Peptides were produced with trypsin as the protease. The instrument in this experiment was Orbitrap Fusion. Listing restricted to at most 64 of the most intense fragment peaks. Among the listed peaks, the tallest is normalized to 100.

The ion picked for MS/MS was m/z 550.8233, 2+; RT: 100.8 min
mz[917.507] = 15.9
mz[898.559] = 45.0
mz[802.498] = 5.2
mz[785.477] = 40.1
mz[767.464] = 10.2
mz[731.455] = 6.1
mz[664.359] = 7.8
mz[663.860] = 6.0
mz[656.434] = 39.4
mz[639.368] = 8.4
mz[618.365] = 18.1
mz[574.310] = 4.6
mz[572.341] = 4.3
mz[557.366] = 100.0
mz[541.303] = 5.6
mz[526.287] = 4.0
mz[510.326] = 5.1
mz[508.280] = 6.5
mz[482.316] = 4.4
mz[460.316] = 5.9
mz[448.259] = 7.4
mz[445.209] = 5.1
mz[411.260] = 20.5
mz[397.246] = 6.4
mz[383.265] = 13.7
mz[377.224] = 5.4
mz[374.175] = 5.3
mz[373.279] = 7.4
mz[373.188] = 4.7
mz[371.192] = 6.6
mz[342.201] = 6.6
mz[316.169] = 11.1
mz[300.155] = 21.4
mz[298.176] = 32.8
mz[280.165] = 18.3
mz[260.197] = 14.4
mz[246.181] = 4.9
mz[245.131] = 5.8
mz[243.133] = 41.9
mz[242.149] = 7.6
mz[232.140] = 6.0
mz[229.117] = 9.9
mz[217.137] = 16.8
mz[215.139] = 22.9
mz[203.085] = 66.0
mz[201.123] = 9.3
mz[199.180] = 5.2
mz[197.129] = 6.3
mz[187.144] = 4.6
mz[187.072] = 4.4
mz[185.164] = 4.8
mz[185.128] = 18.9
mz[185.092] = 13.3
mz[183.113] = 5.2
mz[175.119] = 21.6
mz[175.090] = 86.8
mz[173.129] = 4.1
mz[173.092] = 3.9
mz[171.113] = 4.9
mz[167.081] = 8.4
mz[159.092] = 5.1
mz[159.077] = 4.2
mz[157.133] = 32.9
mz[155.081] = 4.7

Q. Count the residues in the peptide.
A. Residues: 10.

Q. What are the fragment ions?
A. 260.197 y2; 373.279 y3; 460.316 y4; 557.366 y5; 656.434 y6; 785.477 y7; 898.559 y8; 203.085 b2; 316.169 b3; 445.209 b4; 767.464 y7-H2O; 175.090 a2; 167.081 internal PS-H2O; 173.129 internal SL-CO; 183.113 internal SL-H2O; 185.092 internal PS; 197.129 internal VP; 201.123 internal SL; 215.139 internal LE-CO; 217.137 internal ML-CO; 229.117 internal EV; 243.133 internal LE; 245.131 internal ML; 280.165 internal PSL-H2O; 298.176 internal PSL; 342.201 internal LEV; 374.175 internal MLE; 397.246 internal VPSL; 411.260 internal PSLI

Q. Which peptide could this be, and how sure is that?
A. AMLEVPSLIK - firm, 99%

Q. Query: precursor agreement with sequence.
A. The calculated m/z is 550.8228, so the error is +0.8 ppm.

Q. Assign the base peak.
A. m/z 557.366 = y5; the last 5 residues (PSLIK), charge 1+.

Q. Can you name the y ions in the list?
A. y2, y3, y4, y5, y6, y7 and y8.